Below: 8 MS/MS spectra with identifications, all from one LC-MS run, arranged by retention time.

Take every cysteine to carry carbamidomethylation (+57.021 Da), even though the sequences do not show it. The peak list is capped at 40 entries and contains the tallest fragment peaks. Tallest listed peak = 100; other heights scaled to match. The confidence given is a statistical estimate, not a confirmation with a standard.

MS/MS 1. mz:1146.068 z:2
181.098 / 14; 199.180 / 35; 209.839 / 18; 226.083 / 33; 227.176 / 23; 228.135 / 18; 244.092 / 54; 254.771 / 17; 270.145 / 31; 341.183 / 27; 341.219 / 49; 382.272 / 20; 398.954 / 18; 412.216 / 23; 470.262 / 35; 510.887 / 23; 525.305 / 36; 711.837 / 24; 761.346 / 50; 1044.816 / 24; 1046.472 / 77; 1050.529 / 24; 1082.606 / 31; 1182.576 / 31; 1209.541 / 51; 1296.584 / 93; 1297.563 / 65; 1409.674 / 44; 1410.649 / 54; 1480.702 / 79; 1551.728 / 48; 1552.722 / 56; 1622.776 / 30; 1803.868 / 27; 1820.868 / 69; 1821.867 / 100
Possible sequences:
1) IINEPTAAALSYGLDNENEQK picked at isotope +1 (confidence 0.99)
Chemical formula: C98H156N26O37 | Matched intensity: 73% | Residues the ladder does not order: P5-T6, G13-D15, N16-K21
Peak annotations:
* 761.35 = y6
* 1046.47 = y9 +GLD
* 1209.54 = y10 +Y
* 1296.58 = y11 +S
* 1409.67 = y12 +L
* 1480.70 = y13 +A
* 1551.73 = y14 +A
* 1622.78 = y15 +A
* 1820.87 = y17 +PT
* 227.18 = b2 +II
* 341.22 = b3 +N
* 470.26 = b4 +E
* 1803.87 = y17-NH3
* 199.18 = a2
* 226.08 = int NE-H2O
* 228.14 = int IN
* 244.09 = int NE
* 270.15 = int PTA
* 341.18 = int PTAA
* 525.31 = int PTAAAL
* 1552.72 = y14 13C
* 1821.87 = y17 13C

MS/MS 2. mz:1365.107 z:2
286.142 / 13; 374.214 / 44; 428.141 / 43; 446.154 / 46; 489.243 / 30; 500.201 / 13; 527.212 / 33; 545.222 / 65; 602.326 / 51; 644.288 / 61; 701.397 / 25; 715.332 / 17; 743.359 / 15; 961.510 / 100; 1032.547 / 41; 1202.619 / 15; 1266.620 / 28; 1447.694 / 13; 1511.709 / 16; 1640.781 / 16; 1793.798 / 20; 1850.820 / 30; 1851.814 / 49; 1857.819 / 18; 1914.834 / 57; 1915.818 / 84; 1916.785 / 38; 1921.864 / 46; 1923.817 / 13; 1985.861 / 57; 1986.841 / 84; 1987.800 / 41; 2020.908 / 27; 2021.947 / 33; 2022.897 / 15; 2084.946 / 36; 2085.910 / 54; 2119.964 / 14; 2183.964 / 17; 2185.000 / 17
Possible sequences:
1) SGDADVVVAGGCENMSM(ox)APYVLDQAR picked at isotope +1 (confidence 0.95)
Chemical formula: C111H178N32O42S3 | Matched intensity: 67% | Residues the ladder does not order: S1-D5, G11-E13, N14-M15, S16-M17, P19-Y20, Q24-R26
Peak annotations:
* 374.21 = y3 +QAR
* 489.24 = y4 +D
* 602.33 = y5 +L
* 701.40 = y6 +V
* 961.51 = y8 +PY
* 1032.55 = y9 +A
* 1266.62 = y11 +SM(ox)
* 1511.71 = y13 +NM
* 1857.82 = y16 +GCE
* 1914.83 = y17 +G
* 1985.86 = y18 +A
* 2084.95 = y19 +V
* 2183.96 = y20 +V
* 446.15 = b5
* 545.22 = b6 +V
* 644.29 = b7 +V
* 743.36 = b8 +V
* 1202.62 = y11-CH4SO
* 1793.80 = y16-CH4SO
* 1850.82 = y17-CH4SO
* 1921.86 = y18-CH4SO
* 428.14 = b5-H2O
* 527.21 = b6-H2O
* 286.14 = int ADV
* 1851.81 = y17-CH4SO 13C

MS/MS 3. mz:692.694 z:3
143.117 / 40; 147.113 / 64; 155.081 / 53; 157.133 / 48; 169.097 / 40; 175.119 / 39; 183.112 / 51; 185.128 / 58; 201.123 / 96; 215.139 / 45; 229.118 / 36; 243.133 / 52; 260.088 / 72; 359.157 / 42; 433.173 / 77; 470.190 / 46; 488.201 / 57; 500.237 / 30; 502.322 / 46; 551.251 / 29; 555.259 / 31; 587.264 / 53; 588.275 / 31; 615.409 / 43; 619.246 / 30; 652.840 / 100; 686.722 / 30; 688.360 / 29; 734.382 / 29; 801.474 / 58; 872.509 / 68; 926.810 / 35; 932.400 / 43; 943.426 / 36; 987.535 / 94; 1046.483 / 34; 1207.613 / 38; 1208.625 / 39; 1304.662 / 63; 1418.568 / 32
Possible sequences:
1) EVSDGVIAPGYDADALEILK picked at isotope +1 (confidence 0.99)
Chemical formula: C92H147N21O33 | Matched intensity: 73% | Residues the ladder does not order: E1-V2, S3-G5, G10-Y11, D14-A15, E17-L19
Peak annotations:
* 147.11 = y1 +K
* 502.32 = y4 +EIL
* 615.41 = y5 +L
* 801.47 = y7 +DA
* 872.51 = y8 +A
* 987.54 = y9 +D
* 1207.61 = y11 +GY
* 1304.66 = y12 +P
* 652.84 = y12^2
* 688.36 = y13^2 +A
* 229.12 = b2 +EV
* 488.20 = b5 +SDG
* 587.26 = b6 +V
* 470.19 = b5-H2O
* 201.12 = a2
* 155.08 = int PG
* 157.13 = int IA-CO
* 169.10 = int AP
* 185.13 = int IA
* 215.14 = int LE-CO
* 243.13 = int LE
* 260.09 = int SDG
* 359.16 = int VSDG
* 433.17 = int PGYD
* 1208.63 = y11 13C

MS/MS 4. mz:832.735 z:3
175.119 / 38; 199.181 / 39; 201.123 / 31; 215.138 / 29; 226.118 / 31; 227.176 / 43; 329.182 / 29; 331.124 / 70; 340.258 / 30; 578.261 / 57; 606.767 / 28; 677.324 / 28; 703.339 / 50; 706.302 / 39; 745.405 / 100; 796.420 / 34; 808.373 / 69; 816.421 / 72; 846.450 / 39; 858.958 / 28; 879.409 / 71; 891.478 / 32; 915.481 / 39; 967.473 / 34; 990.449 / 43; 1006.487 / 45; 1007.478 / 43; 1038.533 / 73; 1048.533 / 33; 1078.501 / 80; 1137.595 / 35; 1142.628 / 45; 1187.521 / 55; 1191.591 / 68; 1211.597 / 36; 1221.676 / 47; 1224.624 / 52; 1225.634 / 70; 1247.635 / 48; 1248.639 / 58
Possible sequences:
1) TNDVAGDGTTTATVLAQAMVNEGMK picked at isotope +1 (confidence 0.90)
Chemical formula: C101H171N29O40S2 | Matched intensity: 31% | Residues the ladder does not order: T1-D3, V4-V14, N21-K25
Peak annotations:
* 578.26 = y5
* 677.32 = y6 +V
* 808.37 = y7 +M
* 879.41 = y8 +A
* 1007.48 = y9 +Q
* 1078.50 = y10 +A
* 1191.59 = y11 +L
* 331.12 = b3 +TND
* 990.45 = y9-NH3
* 1187.52 = b13-H2O

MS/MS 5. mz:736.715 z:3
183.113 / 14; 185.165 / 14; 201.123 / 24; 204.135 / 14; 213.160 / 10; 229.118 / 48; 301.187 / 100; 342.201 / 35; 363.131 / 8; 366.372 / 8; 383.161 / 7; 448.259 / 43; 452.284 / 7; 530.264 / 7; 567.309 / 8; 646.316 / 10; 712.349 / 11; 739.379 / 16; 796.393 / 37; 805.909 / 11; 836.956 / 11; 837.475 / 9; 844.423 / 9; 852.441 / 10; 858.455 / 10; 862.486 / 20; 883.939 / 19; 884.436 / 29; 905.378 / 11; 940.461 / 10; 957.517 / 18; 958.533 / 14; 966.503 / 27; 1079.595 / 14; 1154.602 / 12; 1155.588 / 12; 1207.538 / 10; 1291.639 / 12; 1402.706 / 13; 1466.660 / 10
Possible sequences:
1) LDLVSAGM(ox)IHYEPFGIFPGK picked at isotope +1 (confidence 0.90)
Chemical formula: C104H155N23O28S | Matched intensity: 61% | Residues the ladder does not order: L1-D2, S5-I9, Y11-E12, P13-I16, G19-K20
Peak annotations:
* 204.14 = y2 +GK
* 301.19 = y3 +P
* 448.26 = y4 +F
* 862.49 = y8
* 1154.60 = y10 +YE
* 1291.64 = y11 +H
* 646.32 = y11^2
* 883.94 = y16^2
* 229.12 = b2 +LD
* 342.20 = b3 +L
* 796.39 = y14-NH3^2
* 201.12 = a2
* 185.17 = int LV-CO
* 213.16 = int LV
* 363.13 = int SAGM(ox)
* 884.44 = y16^2 13C

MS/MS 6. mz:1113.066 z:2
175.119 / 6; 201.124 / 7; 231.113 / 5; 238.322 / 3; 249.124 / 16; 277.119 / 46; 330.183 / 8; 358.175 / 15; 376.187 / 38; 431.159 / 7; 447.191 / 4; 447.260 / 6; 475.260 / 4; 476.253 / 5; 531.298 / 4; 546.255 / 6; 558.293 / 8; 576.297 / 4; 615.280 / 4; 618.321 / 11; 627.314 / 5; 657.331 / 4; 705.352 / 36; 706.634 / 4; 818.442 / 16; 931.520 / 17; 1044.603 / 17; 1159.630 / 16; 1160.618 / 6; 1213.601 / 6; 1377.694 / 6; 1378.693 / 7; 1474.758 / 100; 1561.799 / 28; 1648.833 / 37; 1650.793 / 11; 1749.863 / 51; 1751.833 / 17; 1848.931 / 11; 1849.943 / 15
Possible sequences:
1) EFVVTSSPSMDILISSNLER picked at isotope +1 (confidence 0.99)
Chemical formula: C96H158N24O34S | Matched intensity: 86% | Residues the ladder does not order: E1-F2, S9-M10, S16-E19
Peak annotations:
* 175.12 = y1 +R
* 618.32 = y5
* 705.35 = y6 +S
* 818.44 = y7 +I
* 931.52 = y8 +L
* 1044.60 = y9 +I
* 1159.63 = y10 +D
* 1377.69 = y12 +SM
* 1474.76 = y13 +P
* 1561.80 = y14 +S
* 1648.83 = y15 +S
* 1749.86 = y16 +T
* 1848.93 = y17 +V
* 277.12 = b2 +EF
* 376.19 = b3 +V
* 475.26 = b4 +V
* 576.30 = b5 +T
* 358.18 = b3-H2O
* 558.29 = b5-H2O
* 249.12 = a2
* 447.26 = a4
* 201.12 = int VT
* 431.16 = int PSMD
* 447.19 = int SMDI
* 657.33 = int PSMDIL
* 1378.69 = y12 13C
* 1849.94 = y17 13C

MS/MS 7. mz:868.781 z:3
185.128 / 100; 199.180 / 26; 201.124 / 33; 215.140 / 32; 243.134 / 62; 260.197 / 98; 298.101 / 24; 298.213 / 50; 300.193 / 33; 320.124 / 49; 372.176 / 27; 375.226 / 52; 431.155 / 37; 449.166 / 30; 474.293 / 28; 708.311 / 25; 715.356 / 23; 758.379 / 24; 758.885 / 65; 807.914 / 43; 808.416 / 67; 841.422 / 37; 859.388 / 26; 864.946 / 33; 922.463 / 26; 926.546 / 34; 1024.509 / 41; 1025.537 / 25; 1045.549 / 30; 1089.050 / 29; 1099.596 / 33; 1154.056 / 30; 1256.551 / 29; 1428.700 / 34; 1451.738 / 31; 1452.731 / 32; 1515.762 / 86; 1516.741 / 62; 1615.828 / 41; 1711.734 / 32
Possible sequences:
1) ALIEEGFDIVSGGTDN(deam)HLM(ox)LVDLK picked at isotope +1 (confidence 0.85)
2) none of these (confidence 0.15)
Chemical formula: C114H183N27O40S | Matched intensity: 57% | Residues the ladder does not order: A1-L2, G6-F7, G12-D15, N16-L20, L23-K24
Peak annotations:
* 260.20 = y2 +LK
* 375.23 = y3 +D
* 474.29 = y4 +V
* 1099.60 = y9
* 715.36 = y13^2
* 1516.74 = y14 +S
* 1615.83 = y15 +V
* 808.42 = y15^2
* 864.95 = y16^2 +I
* 922.46 = y17^2 +D
* 1024.51 = y19^2 +GF
* 185.13 = b2 +AL
* 298.21 = b3 +I
* 1452.73 = y14-CH4SO
* 215.14 = int IE-CO
* 243.13 = int IE
* 300.19 = int IVS
* 320.12 = int GFD
* 372.18 = int IEE
* 449.17 = int EGFD

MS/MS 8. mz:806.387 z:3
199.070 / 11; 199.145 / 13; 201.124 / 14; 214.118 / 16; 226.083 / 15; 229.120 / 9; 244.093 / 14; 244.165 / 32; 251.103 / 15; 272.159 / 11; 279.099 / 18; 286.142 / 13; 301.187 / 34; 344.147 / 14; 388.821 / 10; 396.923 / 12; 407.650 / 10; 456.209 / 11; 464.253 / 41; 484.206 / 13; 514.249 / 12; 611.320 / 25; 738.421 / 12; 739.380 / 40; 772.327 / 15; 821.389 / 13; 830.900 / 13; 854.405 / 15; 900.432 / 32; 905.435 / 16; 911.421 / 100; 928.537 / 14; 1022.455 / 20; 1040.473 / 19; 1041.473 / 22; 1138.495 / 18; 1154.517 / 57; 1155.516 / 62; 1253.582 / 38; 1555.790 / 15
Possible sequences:
1) SALDDLGLDYVVNEGDGAFYGPK picked at isotope +2 (confidence 0.99)
Chemical formula: C108H159N25O38 | Matched intensity: 79% | Residues the ladder does not order: S1-L3, D4-D9, Y10-V11, G17-A18, P22-K23
Peak annotations:
* 244.17 = y2 +PK
* 301.19 = y3 +G
* 464.25 = y4 +Y
* 611.32 = y5 +F
* 739.38 = y7 +GA
* 854.41 = y8 +D
* 911.42 = y9 +G
* 1040.47 = y10 +E
* 1154.52 = y11 +N
* 1253.58 = y12 +V
* 272.16 = b3 +SAL
* 900.43 = b9
* 1022.46 = y10-H2O
* 484.21 = b5-H2O
* 199.15 = int VV
* 201.12 = int LD-CO
* 214.12 = int VN
* 226.08 = int NE-H2O
* 229.12 = int LD
* 244.09 = int NE
* 251.10 = int DY-CO
* 279.10 = int DY
* 286.14 = int DLG
* 344.15 = int LDD
* 1041.47 = y10 13C
* 1155.52 = y11 13C

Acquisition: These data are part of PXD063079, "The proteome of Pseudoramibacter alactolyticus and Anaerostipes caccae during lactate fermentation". Species listed for the study: Anaerostipes caccae and Pseudoramibacter alactolyticus. Conditions of this sample: material: cells; time: mid-exponential phase. Digested with trypsin. Measured on Q Exactive (HCD).